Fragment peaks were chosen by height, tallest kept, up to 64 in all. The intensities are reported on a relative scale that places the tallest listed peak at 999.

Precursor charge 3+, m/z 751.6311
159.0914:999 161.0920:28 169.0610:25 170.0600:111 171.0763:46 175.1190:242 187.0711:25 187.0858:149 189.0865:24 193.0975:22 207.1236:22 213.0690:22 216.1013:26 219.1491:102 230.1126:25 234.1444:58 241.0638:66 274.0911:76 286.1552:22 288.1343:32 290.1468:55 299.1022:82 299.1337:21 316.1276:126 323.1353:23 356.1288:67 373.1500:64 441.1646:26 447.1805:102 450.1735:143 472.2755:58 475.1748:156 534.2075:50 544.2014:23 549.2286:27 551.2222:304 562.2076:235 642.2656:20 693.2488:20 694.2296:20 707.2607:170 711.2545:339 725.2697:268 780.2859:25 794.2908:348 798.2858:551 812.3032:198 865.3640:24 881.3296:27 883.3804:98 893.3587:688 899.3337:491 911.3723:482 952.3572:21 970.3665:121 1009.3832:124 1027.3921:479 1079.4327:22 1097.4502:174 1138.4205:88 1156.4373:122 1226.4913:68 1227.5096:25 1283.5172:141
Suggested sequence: C[Pyro-carbamidomethyl]PPHSYSVWEGATSC[Carbamidomethyl]TC[Carbamidomethyl]DR
Probability correct: 75%
Not ruled out: none
Observed mass: 2251.871 Da
Ion assignments: 175.1190 y1, 290.1468 y2, 450.1735 y3, 551.2222 y4, 711.2545 y5, 356.1288 y5++, 798.2858 y6, 899.3337 y7, 970.3665 y8, 1027.3921 y9, 1156.4373 y10, 241.0638 b2, 475.1748 b4, 562.2076 b5, 725.2697 b6, 812.3032 b7, 911.3723 b8, 1097.4502 b9, 549.2286 b9++, 1226.4913 b10, 1283.5172 b11, 642.2656 b11++, 693.2488 y5-H2O, 694.2296 y5-NH3, 881.3296 y7-H2O, 441.1646 y7-H2O++, 952.3572 y8-H2O, 1009.3832 y9-H2O, 1138.4205 y10-H2O, 544.2014 b5-H2O, 707.2607 b6-H2O, 794.2908 b7-H2O, 893.3587 b8-H2O, 447.1805 b8-H2O++, 1079.4327 b9-H2O, 213.0690 a2, 883.3804 a8, 161.0920 int TS-CO, 169.0610 int EG-H2O, 171.0763 int TS-H2O, 187.0711 int EG, 189.0865 int TS, 230.1126 int GAT, 286.1552 int VW, 288.1343 int WE-CO, 316.1276 int WE, 373.1500 int WEG, 159.0914 imm(W)

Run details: The sample is from Homo sapiens. Recorded for this sample: material: cerebrospinal fluid. For digestion, trypsin was used. The mass spectrometer was Q Exactive. The software merged each recognised isotope cluster into one peak at charge 1.